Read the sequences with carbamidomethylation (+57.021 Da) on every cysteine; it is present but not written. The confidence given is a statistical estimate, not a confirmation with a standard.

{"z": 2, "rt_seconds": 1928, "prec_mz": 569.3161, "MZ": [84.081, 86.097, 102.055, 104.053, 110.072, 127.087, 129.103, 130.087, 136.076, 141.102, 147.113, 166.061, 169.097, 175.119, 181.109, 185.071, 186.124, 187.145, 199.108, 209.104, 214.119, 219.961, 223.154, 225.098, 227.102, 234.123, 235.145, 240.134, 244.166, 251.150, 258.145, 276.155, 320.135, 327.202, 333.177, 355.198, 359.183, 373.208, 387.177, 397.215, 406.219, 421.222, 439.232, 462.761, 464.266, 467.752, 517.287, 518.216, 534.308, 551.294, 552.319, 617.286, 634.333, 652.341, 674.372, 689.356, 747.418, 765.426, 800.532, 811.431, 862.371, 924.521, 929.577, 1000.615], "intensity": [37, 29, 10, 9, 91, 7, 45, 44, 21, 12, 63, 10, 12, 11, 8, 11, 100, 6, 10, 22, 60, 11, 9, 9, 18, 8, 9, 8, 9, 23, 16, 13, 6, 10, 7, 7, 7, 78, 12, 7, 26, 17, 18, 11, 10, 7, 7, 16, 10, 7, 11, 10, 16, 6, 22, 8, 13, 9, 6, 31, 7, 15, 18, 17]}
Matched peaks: y1 (147.113), y2 (276.155), y3 (373.208), y6 (674.372), y7 (811.431), y7(2+) (406.219), y8 (924.521), y8(2+) (462.761), b2 (214.119), b3 (327.202), b4 (464.266), b5 (551.294), b6 (652.341), b7 (765.426), y1-H2O (129.103), y1-NH3 (130.087), y2-H2O (258.145), y3-H2O (355.198), y7-H2O(2+) (397.215), b6-H2O (634.333), b7-H2O (747.418), a2 (186.124), int(PE-CO) (199.108), int(IH-CO) (223.154), int(HS) (225.098), int(PE) (227.102), int(IH) (251.150), int(IHST) (439.232), imm(K-NH3) (84.081), imm(L/I) (86.097), imm(E) (102.055), imm(H) (110.072)
Possible identities:
1) NVIHSTIPEK 99%
Calculated mass: 1136.6190 Da
Error: -1.2 ppm
Share of listed intensity explained: 72%
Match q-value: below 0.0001
Protein match: Uncharacterized protein, isoform C (CG17467, Q59DP3)
Protein positions: 53-62
Order not fixed by the main ion series: N1-V2

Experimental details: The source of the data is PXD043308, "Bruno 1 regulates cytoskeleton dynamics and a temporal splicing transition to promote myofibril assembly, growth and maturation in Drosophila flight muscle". The sample was sourced from Drosophila melanogaster. Conditions of this sample: material: flight muscle. The proteins had been digested by trypsin. Acquisition: HCD on Q Exactive HF.